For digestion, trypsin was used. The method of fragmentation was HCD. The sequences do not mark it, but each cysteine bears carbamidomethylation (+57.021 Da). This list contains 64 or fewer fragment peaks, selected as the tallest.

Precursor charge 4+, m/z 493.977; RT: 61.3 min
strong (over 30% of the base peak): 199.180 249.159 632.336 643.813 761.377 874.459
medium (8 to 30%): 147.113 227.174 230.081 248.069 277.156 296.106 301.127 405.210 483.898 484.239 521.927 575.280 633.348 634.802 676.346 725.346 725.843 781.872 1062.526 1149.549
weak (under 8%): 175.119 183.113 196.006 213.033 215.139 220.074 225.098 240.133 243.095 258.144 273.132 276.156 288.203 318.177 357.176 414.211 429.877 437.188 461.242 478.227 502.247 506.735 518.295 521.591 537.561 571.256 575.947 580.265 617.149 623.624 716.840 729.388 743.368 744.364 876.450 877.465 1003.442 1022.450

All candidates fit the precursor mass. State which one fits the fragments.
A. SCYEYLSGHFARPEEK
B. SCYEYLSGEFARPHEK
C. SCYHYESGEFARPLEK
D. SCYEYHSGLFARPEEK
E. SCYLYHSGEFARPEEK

Answer: E
Matching the b and y ions to the spectrum gives 9 for A, 6 for B, 6 for C, 9 for D and 15 for E.

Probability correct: 99%
Fragment ions:
y1 147.113
y2 276.156
y4 502.247
y6 729.388
y7 876.450
y9 1062.526
y10 1149.549
y10(2+) 575.280
y11(2+) 643.813
y12(2+) 725.346
y12(3+) 483.898
y13(2+) 781.872
y13(3+) 521.591
y14(3+) 575.947
b2 248.069
y2-H2O 258.144
y4-H2O 484.239
y11-H2O(2+) 634.802
y12-NH3(2+) 716.840
a2 220.074
int LYH 414.211
int CYL 437.188
y12(2+) 13C 725.843
Apparently also in the isolation window: ILENLSGNK (2+, m/z 494.28): b2 227.174, y3 318.177, y4 405.210, y5 518.295, y6 632.336, y7 761.377, y8 874.459